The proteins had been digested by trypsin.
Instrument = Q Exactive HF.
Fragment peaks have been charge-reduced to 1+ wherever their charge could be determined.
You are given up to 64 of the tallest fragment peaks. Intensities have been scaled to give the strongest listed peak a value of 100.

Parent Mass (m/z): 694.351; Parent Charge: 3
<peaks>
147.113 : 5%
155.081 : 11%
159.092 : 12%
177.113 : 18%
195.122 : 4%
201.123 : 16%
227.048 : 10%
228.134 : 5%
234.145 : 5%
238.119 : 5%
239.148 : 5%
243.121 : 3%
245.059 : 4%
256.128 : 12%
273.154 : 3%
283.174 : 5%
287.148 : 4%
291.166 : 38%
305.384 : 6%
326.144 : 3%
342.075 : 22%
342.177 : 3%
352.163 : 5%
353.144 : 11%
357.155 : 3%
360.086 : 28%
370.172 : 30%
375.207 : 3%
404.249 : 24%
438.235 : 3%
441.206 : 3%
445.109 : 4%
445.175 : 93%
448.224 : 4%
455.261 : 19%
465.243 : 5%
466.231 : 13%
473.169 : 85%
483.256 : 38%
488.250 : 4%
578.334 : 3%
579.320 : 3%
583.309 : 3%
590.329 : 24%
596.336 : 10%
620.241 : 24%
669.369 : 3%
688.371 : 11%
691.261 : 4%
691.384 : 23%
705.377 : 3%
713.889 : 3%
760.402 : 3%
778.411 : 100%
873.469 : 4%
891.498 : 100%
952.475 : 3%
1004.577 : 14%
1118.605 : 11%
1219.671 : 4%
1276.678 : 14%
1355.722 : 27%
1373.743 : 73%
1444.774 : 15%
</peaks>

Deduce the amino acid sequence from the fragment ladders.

A precursor at m/z 694.351 with charge 3+ means a neutral mass of 2080.031 Da.

y fragments, read from the C-terminus, starting with one water and one proton (19.018):
y1 147.113: +128.095 = K
y2 234.145: +87.032 = S
y3 291.166: +57.021 = G
y4 404.249: +113.083 = L/I
y5 590.329: +186.080 = W
y6 691.384: +101.055 = T
y7 778.411: +87.027 = S
y8 891.498: +113.087 = L/I
y9 1004.577: +113.079 = L/I
y10 1118.605: +114.028 = N
y11 1219.671: +101.066 = T
y12 1276.678: +57.007 = G
y13 1373.743: +97.065 = P
y14 1444.774: +71.031 = A
What remains between the final y ion and the whole peptide (MH+)? 636.26 = an unassigned stretch

Together the steps give [gap 636.26]APGTNLLSTWLGSK, with each open stretch written as its mass. L is written for L/I.

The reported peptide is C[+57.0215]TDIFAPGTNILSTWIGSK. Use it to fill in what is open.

636.26: C[+57.0215]TDIF, 636.258 by calculation
Its calculated mass is 2080.030 Da, and the precursor gives 2080.031.

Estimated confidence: 99%
Identified fragments: {"147.113": "y1", "155.081": "int. PG", "159.092": "imm. W", "201.123": "int. LS", "228.134": "int. NI", "234.145": "y2", "238.119": "int. PGT-18", "256.128": "int. PGT", "273.154": "y3-18", "291.166": "y3", "370.172": "int. PGTN", "404.249": "y4", "483.256": "int. PGTNI", "488.250": "int. LSTW", "590.329": "y5", "596.336": "int. PGTNIL", "691.384": "y6", "713.889": "y14-18^2", "760.402": "y7-18", "778.411": "y7", "873.469": "y8-18", "891.498": "y8", "1004.577": "y9", "1118.605": "y10", "1219.671": "y11", "1276.678": "y12", "1355.722": "y13-18", "1373.743": "y13", "1444.774": "y14"}